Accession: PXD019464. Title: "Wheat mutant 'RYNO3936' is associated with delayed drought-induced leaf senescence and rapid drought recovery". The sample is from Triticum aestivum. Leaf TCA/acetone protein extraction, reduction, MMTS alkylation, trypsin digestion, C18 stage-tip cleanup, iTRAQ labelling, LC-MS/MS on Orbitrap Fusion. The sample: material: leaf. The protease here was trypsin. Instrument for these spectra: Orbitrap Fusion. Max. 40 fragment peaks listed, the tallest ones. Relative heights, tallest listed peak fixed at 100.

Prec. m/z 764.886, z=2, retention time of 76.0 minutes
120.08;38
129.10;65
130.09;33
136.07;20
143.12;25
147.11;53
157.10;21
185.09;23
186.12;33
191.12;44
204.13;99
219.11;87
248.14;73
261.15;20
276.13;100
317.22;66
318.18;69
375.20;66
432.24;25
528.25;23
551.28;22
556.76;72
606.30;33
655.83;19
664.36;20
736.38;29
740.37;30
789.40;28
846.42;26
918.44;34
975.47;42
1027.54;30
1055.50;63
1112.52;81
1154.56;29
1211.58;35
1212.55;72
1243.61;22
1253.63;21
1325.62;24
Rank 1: AFVVH(+57.02)ELEDDLGK
Reliability: 50%
Next best: AFVVHE(+57.02)LEDDLGK (prob. 20%); something else (prob. 30%)
Same sequence; the site is what is uncertain.
Precursor neutral mass: 1527.757 Da
Annotated peaks for the first candidate: 120.08 immonium F, 129.10 y1-18, 130.09 y1-17, 147.11 y1, 186.12 y2-18, 191.12 a2, 204.13 y2, 219.11 b2, 317.22 y3, 318.18 b3, 432.24 y4, 556.76 y9(2+), 606.30 y10(2+), 655.83 y11(2+), 740.37 b6, 789.40 y7, 918.44 y8, 1112.52 y9, 1211.58 y10, 1212.55 b10, 1325.62 b11